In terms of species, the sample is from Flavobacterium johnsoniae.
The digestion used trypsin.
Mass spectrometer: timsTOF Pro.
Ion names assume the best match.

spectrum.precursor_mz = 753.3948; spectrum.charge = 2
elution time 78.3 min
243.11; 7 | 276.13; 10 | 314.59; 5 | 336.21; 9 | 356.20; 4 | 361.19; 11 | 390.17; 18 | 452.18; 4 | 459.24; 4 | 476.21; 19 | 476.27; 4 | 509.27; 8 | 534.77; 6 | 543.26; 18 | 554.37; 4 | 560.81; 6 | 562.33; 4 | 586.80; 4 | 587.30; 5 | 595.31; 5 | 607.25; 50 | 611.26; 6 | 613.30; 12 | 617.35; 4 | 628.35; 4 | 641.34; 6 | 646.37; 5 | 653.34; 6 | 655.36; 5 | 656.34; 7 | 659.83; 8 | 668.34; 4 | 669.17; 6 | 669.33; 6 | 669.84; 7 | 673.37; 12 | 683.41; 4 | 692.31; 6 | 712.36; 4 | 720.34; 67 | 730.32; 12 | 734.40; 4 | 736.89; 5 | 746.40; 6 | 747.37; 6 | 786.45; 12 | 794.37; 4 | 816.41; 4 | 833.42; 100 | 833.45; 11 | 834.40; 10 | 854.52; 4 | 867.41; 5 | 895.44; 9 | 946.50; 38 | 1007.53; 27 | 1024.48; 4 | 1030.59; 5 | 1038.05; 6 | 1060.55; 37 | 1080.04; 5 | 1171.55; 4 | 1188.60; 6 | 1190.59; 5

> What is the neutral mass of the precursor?
It comes to 1504.775 Da, via (m/z − 1.00728) × 2.

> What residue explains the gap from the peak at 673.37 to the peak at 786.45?
The peaks are 113.08 apart, matching leucine or isoleucine (L/I) with residue mass 113.08.

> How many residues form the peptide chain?
Residue count: 13.

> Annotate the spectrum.
361.19 -> y3 +GER | 476.21 -> y4 +D | 607.25 -> y5 +M | 720.34 -> y6 +L | 833.42 -> y7 +L | 946.50 -> y8 +I | 1060.55 -> y9 +N | 1188.60 -> y10 +Q | 668.34 -> y11++ +F | 673.37 -> b6 | 786.45 -> b7 +L | 659.83 -> y11-NH3++ | 543.26 -> b5-NH3 | 655.36 -> b6-H2O | 656.34 -> b6-NH3 | 243.11 -> QN internal | 276.13 -> FQ internal

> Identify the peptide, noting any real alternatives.
1. GIFQNILLMDGER, secure

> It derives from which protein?
NADH-quinone oxidoreductase subunit D (nuoD, A5FKI7), residues 41 to 53.

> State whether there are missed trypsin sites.
No site was missed.

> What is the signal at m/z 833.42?
The peak at m/z 833.42 comes from y7, that is, the last 7 residues (LLMDGER), charge 1+.

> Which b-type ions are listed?
b6 and b7.